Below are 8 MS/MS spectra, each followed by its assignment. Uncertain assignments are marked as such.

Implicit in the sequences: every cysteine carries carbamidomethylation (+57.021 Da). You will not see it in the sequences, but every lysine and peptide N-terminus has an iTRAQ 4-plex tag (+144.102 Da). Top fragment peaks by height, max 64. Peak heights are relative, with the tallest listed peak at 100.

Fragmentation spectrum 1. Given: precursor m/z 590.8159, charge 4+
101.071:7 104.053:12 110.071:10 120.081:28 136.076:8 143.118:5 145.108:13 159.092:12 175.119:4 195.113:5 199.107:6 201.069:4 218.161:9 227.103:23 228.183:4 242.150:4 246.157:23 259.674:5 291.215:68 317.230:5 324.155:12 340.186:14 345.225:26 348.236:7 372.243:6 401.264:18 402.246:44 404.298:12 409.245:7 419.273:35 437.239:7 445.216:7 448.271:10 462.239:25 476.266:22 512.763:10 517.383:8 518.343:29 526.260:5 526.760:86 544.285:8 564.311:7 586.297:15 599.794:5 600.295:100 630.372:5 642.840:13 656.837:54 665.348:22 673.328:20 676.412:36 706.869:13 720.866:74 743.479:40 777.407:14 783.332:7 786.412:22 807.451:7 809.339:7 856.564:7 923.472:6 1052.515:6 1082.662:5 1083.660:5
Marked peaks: 291.22 (y1); 419.27 (y2); 518.34 (y3); 259.67 (y3++); 676.41 (y5); 807.45 (y6); 445.22 (b3); 544.29 (b4); 673.33 (b5); 786.41 (b6); 923.47 (b7); 462.24 (b7++); 1052.52 (b8); 526.76 (b8++); 600.30 (b9++); 656.84 (b10++); 720.87 (b11++); 777.41 (b12++); 401.26 (y2-H2O); 402.25 (y2-NH3); 242.15 (int(LQ)); 101.07 (imm(Q)); 104.05 (imm(M)); 110.07 (imm(H)); 120.08 (imm(F)); 145.11 (whole tag)
Putative peptide: N[+0.9840]GQVELHEFLQLMSAVQK
Confidence in the match: high, 95%
Bonds covered: 14 of 17
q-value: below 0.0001
Species: Mus musculus

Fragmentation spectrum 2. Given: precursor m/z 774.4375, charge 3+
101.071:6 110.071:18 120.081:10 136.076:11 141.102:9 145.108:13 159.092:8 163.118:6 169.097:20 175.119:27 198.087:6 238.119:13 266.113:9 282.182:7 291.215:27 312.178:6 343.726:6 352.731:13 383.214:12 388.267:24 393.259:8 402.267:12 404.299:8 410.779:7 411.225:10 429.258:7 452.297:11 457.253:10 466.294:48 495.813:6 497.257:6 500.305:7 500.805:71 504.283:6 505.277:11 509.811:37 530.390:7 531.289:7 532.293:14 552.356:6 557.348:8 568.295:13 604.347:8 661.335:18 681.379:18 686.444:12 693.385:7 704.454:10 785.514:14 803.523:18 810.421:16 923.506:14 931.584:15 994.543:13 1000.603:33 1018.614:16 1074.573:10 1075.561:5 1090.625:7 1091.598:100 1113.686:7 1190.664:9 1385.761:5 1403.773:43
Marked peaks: no ion series assigned
Putative peptide: no reliable match

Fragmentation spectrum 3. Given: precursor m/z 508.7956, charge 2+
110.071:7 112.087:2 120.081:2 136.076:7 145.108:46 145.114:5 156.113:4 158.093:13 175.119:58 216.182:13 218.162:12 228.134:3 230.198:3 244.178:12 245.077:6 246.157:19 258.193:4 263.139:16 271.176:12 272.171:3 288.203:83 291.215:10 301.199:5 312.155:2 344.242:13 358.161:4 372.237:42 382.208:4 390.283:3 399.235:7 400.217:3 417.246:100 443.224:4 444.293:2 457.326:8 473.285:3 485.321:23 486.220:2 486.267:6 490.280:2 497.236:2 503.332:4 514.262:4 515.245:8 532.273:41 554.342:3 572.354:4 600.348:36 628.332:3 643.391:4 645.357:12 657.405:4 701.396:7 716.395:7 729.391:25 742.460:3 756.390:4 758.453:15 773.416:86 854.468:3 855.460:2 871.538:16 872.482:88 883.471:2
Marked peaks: 175.12 (y1); 288.20 (y2); 417.25 (y3); 532.27 (y4); 645.36 (y5); 716.40 (y6); 773.42 (y7); 244.18 (b1); 301.20 (b2); 372.24 (b3); 485.32 (b4); 600.35 (b5); 729.39 (b6); 158.09 (y1-NH3); 271.18 (y2-NH3); 399.24 (y3-H2O); 400.22 (y3-NH3); 514.26 (y4-H2O); 515.25 (y4-NH3); 628.33 (y5-NH3); 756.39 (y7-NH3); 216.18 (a1); 344.24 (a3); 457.33 (a4); 572.35 (a5); 701.40 (a6); 245.08 (int(N[+0.9840]E)); 358.16 (int(LN[+0.9840]E)); 112.09 (imm(R-NH3)); 145.11 (whole tag)
Putative peptide: VGALN[+0.9840]ELR
Confidence in the match: very high, 99%
Bonds covered: 7 of 7
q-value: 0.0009
Species: Mus musculus

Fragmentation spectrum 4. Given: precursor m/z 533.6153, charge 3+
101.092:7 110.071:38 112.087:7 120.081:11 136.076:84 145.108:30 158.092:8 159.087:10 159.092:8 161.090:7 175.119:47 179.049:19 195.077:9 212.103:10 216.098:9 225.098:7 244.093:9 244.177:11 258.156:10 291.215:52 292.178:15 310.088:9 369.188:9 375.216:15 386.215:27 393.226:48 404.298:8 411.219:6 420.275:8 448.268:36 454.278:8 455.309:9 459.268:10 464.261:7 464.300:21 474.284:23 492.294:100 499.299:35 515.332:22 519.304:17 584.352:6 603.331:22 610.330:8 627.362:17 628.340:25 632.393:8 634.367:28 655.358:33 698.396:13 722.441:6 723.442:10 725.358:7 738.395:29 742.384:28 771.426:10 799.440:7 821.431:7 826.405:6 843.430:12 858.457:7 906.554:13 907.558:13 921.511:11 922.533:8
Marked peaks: 175.12 (y1); 393.23 (y3); 464.26 (y4); 634.37 (y6); 771.43 (y7); 386.22 (y7++); 858.46 (y8); 244.18 (b1); 375.22 (b2); 603.33 (b4); 158.09 (y1-NH3); 110.07 (imm(H)); 112.09 (imm(R-NH3)); 120.08 (imm(F)); 145.11 (whole tag)
Putative peptide: VMLDHSHGLAAFR as its M+1 isotope
Confidence in the match: high, 90%
Bonds covered: 9 of 12
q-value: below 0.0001
Species: Mus musculus

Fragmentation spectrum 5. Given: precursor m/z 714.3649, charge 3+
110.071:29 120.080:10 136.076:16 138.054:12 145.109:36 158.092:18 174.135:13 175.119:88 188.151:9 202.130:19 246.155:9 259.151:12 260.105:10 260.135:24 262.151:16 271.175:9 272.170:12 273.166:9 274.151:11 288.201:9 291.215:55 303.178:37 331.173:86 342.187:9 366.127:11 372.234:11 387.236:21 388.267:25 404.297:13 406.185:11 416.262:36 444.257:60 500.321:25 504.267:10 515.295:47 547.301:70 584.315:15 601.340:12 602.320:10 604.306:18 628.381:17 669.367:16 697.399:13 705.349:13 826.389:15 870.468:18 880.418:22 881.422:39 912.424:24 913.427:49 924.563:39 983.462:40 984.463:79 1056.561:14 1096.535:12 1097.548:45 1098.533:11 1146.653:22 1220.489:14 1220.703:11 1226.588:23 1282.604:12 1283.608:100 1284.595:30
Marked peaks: 291.22 (y1); 404.30 (y2); 870.47 (y6); 504.27 (y7++); 260.14 (b1); 604.31 (b5); 110.07 (imm(H)); 136.08 (imm(Y)); 145.11 (whole tag)
Putative peptide: N[+0.9840]SSVAMGASLAHSEYSLK
Confidence in the match: low, 45%
Also possible: none of these (low, 55%)

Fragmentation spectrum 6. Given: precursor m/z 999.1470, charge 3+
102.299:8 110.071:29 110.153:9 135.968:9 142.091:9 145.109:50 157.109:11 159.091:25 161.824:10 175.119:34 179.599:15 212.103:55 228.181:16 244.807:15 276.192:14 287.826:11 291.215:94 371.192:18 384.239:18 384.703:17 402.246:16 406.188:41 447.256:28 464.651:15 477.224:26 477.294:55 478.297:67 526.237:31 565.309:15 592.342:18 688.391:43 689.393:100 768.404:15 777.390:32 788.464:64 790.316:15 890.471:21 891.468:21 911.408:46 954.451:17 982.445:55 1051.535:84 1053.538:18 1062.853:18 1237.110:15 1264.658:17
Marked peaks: 175.12 (y1); 768.40 (y6); 384.70 (y6++); 1051.54 (y8); 1264.66 (y10); 402.25 (b3); 565.31 (b4); 911.41 (b7); 157.11 (y1-H2O); 384.24 (b3-H2O); 110.07 (imm(H)); 159.09 (imm(W)); 145.11 (whole tag)
Putative peptide: GVTYCGESAASSLTMANVPWHEEVVR as its M+1 isotope
Confidence in the match: high, 90%
Bonds covered: 7 of 25
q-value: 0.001
Species: Mus musculus

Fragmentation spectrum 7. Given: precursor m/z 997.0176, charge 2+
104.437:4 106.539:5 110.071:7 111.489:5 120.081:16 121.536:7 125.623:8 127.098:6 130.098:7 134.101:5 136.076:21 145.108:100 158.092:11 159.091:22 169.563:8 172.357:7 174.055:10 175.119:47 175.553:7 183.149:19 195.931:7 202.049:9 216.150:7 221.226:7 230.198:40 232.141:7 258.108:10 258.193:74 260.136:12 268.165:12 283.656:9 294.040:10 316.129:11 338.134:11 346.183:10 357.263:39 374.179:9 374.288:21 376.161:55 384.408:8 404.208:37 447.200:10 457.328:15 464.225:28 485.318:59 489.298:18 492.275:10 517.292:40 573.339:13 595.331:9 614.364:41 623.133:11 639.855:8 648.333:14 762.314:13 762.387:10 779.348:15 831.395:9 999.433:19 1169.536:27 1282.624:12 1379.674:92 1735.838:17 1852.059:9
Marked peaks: 175.12 (y1); 464.23 (y3); 779.35 (y5); 999.43 (y7); 1169.54 (y9); 1282.62 (y10); 1379.67 (y11); 1735.84 (y14); 258.19 (b1); 357.26 (b2); 485.32 (b3); 614.36 (b4); 158.09 (y1-NH3); 376.16 (y2-NH3); 447.20 (y3-NH3); 762.31 (y5-NH3); 230.20 (a1); 457.33 (a3); 258.11 (int(QE)); 268.17 (int(PLG)); 316.13 (int(WE)); 136.08 (imm(Y)); 159.09 (imm(W)); 145.11 (whole tag)
Putative peptide: IVQEPLGLGYWEAW[+31.9898]R
Confidence in the match: high, 90%
Bonds covered: 10 of 14
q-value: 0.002
Species: Mus musculus

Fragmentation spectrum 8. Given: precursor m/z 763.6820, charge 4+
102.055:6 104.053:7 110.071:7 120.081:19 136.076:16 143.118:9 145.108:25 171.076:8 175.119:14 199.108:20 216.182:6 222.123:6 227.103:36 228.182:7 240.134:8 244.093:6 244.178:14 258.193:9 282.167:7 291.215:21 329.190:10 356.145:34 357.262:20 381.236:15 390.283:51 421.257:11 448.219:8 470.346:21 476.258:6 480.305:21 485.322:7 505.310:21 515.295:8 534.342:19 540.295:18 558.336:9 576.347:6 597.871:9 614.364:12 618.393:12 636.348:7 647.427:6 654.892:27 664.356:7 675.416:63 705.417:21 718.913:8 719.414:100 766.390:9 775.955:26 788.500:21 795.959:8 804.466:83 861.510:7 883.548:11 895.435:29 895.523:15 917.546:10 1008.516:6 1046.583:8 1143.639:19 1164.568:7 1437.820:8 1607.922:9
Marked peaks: 390.28 (y2); 505.31 (y3); 618.39 (y4); 675.42 (y5); 788.50 (y6); 917.55 (y7); 1046.58 (y8); 1143.64 (y9); 244.18 (b1); 357.26 (b2); 485.32 (b3); 614.36 (b4); 883.55 (b6); 597.87 (b9++); 654.89 (b10++); 1437.82 (b11); 719.41 (b11++); 775.96 (b12++); 1607.92 (b13); 804.47 (b13++); 795.96 (b13-NH3++); 895.52 (b15-H2O++); 216.18 (a1); 199.11 (int(PT)); 227.10 (int(PE)); 244.09 (int(NE)); 356.15 (int(PEE)); 558.34 (int(GLDK)); 102.06 (imm(E)); 145.11 (whole tag)
Putative peptide: VIQELRPTLNELGISTPEELGLDKV
Confidence in the match: very high, 99%
Bonds covered: 18 of 24
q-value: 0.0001
Species: Mus musculus

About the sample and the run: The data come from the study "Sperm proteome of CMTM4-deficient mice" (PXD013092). Derived from Mus musculus. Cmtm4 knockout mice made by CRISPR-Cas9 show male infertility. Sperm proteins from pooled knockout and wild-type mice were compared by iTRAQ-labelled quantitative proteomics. Recorded for this sample: material: sperm; itraq mix: Cmtm4 knockout and wild type. The protease here was trypsin. The measurements were made on Q Exactive.